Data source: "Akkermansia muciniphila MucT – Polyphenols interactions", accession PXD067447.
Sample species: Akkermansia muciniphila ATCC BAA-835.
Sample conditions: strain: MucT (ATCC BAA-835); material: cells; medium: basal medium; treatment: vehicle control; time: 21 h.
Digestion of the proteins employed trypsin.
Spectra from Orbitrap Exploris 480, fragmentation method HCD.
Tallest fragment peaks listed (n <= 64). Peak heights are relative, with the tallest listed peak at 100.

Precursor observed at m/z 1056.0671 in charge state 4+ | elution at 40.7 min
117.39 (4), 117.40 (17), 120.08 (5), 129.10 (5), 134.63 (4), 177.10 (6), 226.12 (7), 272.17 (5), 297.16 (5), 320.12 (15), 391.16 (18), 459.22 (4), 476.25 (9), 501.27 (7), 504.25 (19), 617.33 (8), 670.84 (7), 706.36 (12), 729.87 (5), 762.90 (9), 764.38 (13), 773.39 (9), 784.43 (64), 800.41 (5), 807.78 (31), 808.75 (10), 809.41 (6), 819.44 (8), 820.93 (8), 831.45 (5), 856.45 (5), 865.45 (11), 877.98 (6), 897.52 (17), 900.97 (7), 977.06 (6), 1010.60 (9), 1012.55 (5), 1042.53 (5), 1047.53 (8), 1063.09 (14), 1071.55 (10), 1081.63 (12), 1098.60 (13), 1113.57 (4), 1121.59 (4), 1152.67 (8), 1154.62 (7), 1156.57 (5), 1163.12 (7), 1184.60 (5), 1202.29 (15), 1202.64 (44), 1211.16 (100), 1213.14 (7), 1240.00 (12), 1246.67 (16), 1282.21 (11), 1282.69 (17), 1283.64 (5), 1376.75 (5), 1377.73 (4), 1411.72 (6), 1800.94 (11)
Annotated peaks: 272.17 = y(2) +PR, 784.43 = y(7), 897.52 = y(8) +I, 1010.60 = y(9) +I, 1081.63 = y(10) +A, 1152.67 = y(11) +A, 1376.75 = y(13) +SH, 877.98 = y(16)(2+) +HQL, 977.06 = y(18)(2+) +VV, 1063.09 = y(20)(2+) +GD, 1098.60 = y(21)(2+) +A, 1211.16 = y(23)(2+) +PQ, 807.78 = y(23)(3+), 1246.67 = y(24)(2+) +A, 831.45 = y(24)(3+), 1282.21 = y(25)(2+) +A, 1121.59 = y(32)(3+), 1202.29 = y(34)(3+) +NQ, 1240.00 = y(35)(3+) +I, 320.12 = b(3) +GFD, 391.16 = b(4) +A, 504.25 = b(5) +L, 617.33 = b(6) +I, 729.87 = b(13)(2+), 773.39 = b(14)(2+) +S, 865.45 = b(16)(2+) +LA, 1800.94 = b(17) +A, 900.97 = b(17)(2+), 1184.60 = b(23)(2+), 1047.53 = b(30)(3+), 1202.64 = y(23)-NH3(2+), 1156.57 = b(11)-NH3, 764.38 = b(14)-H2O(2+), 820.93 = b(15)-H2O(2+), 856.45 = b(16)-H2O(2+), 177.10 = a(2), 476.25 = a(5), 226.12 = internal-PQ, 297.16 = internal-APQ, 120.08 = imm F
Rank 1: GFDALINQNLSRESLAAPQAGDVVHQLSHAAIIPSSLQPR
Confidence: 90%
Mods: none; Molecular formula: C184H298N56O58; Calculated mass: 4220.2091 Da; Error: +7.2 ppm; Bonds covered: 22 of 39; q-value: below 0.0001; Protein's organism: Akkermansia muciniphila; Measured neutral mass: 4220.239 Da